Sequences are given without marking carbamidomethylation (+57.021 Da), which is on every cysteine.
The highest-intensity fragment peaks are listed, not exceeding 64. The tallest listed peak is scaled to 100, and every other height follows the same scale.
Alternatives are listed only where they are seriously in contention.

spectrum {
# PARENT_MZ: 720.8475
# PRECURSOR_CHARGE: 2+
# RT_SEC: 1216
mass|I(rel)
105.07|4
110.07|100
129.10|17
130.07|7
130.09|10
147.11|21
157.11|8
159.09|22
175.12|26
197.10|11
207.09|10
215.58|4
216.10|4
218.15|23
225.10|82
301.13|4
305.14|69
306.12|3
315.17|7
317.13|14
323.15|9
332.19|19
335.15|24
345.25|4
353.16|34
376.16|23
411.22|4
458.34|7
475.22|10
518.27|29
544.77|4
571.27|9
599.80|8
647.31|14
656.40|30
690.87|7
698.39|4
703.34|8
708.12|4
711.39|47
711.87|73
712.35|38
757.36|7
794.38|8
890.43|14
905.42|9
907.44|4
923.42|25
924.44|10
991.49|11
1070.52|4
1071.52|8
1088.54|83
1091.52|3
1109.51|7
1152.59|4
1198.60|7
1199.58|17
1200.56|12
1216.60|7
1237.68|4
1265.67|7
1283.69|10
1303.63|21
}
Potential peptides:
  HSQPTGSVEWNAK: 0.99
Mods: none; Elemental formula: C62H93N19O21; Matched intensity: 59%; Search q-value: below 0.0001; Species: Frankia alni; Order not shown by the fragments: G6-V8
Peak annotations: 110.07 imm. H, 129.10 y1-H2O, 130.09 y1-NH3, 147.11 y1, 159.09 imm. W, 197.10 a2, 207.09 b2-H2O, 216.10 SQ internal, 218.15 y2, 225.10 b2, 301.13 WN internal, 315.17 y3-NH3, 332.19 y3, 335.15 b3-H2O, 353.16 b3, 518.27 y4, 544.77 y10(2+), 571.27 PTGSVE internal, 599.80 y11-H2O(2+), 647.31 y5, 794.38 b8, 890.43 y8, 905.42 b9-H2O, 923.42 b9, 991.49 y9, 1070.52 y10-H2O, 1071.52 y10-NH3, 1088.54 y10, 1109.51 b10, 1198.60 y11-H2O, 1199.58 y11-NH3, 1216.60 y11, 1303.63 y12

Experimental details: organism=Frankia alni ACN14a. Digestion: trypsin. MS instrument: Q Exactive.